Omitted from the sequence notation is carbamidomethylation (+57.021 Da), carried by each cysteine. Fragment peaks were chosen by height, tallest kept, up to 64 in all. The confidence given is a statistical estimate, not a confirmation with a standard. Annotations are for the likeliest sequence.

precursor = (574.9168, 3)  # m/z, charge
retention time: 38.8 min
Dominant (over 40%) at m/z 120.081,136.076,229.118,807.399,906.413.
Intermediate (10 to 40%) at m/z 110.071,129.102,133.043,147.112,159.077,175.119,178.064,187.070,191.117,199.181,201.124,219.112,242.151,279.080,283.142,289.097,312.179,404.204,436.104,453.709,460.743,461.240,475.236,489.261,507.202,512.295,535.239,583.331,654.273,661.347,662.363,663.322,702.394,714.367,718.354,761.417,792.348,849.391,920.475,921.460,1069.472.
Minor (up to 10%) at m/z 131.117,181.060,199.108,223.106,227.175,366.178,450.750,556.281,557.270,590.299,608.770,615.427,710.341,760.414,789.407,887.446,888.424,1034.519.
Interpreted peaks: 175.119 y1 | 312.179 y2 | 475.236 y3 | 663.322 y5 | 849.391 y7 | 906.413 y8 | 453.709 y8 2+ | 1069.472 y9 | 535.239 y9 2+ | 608.770 y10 2+ | 289.097 b2 | 507.202 b4 | 654.273 b5 | 133.043 a1 | 110.071 imm H | 120.081 imm F | 136.076 imm Y
Ranking: {"CQFAFYGGESTYHR": "99%"}
Mods: only the fixed ones
Formula: C77H103N21O23S
Error: +1.7 ppm
Explained intensity: 38%
Bonds covered: 9 of 13
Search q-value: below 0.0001
Protein match: Choline transporter-like protein 2 (Slc44a2, Q8BY89)
Location: 427-440

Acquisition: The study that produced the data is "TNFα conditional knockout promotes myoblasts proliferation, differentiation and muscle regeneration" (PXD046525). This one is from Mus musculus. Nuclear/cytoplasmic protein kit extraction, sonication, acetone precipitation, trypsin digestion, DTT/IAA; nanoLC (EASY-nLC 1200, 25 cm C18, 90 min gradient) on Orbitrap Exploris 480 with FAIMS (-45/-65 V), DDA top-25 HCD. Recorded for this sample: material: primary myoblasts; genotype: floxed control (Tnf flox); time: 2 days differentiation; extract: cytoplasmic protein fraction. Protein digestion was performed with trypsin. Fragmentation: HCD; instrument: Orbitrap Exploris 480.